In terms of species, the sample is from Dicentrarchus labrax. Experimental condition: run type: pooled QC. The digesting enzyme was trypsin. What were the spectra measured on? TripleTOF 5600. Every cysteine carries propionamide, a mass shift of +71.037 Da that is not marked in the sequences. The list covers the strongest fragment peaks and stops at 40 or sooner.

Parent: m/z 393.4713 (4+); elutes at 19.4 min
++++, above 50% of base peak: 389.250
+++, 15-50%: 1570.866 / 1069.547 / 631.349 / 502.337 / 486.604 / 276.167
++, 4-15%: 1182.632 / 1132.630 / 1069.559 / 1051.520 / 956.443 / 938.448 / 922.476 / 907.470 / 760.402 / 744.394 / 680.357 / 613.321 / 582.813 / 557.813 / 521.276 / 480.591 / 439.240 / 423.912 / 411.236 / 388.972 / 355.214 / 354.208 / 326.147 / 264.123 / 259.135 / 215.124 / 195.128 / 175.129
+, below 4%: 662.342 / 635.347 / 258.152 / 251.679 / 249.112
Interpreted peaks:
y_2 +TR	276.167
y_3 +L	389.250
y_3++	195.128
y_4 +I	502.337
y_9	1132.630
y_10++ +H	635.347
y_12+++ +ST	486.604
b_9	1069.547
b_10 +I	1182.632
y_2-H2O	258.152
y_2-NH3	259.135
y_9-H2O++	557.813
b_8-H2O	922.476
b_9-H2O	1051.520
b_10-H2O++	582.813
p-H2O++++	388.972
p	1570.866
internal STH	326.147
internal PKFEEI	744.394
Proposed sequence: LSTHPKFEEILTR [0.99]
Modified residues: none | Calculated mass: 1569.8515 Da | Precursor error: +2.9 ppm | Backbone bonds with an ion: 6 of 12 | Source protein: creatine kinase (ckma, A0A8C4GJ74) | Location: 302-314 | Species: Dicentrarchus labrax